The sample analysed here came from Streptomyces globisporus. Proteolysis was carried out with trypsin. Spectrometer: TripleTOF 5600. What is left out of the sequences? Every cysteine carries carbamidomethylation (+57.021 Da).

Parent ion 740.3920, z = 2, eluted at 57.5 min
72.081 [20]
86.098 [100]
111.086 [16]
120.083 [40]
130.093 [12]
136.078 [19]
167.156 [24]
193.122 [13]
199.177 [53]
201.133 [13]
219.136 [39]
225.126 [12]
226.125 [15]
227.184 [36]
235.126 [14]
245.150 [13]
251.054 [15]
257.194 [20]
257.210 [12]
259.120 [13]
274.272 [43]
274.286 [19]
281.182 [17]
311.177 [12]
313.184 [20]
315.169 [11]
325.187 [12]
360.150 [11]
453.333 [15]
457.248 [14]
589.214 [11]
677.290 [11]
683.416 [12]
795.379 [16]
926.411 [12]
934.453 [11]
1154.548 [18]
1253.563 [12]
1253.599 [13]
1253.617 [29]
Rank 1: LIVDLMYEGGLEK, probability 90%
Intensity explained: 33%; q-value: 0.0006; Measured neutral mass: 1478.769 Da; Order not fixed by the main ion series: D4-L5, Y7-K13
Peak annotations: 795.38 -> y7, 926.41 -> y8, 1154.55 -> y10, 1253.62 -> y11, 199.18 -> a2, 72.08 -> imm(V), 86.10 -> imm(L/I), 136.08 -> imm(Y)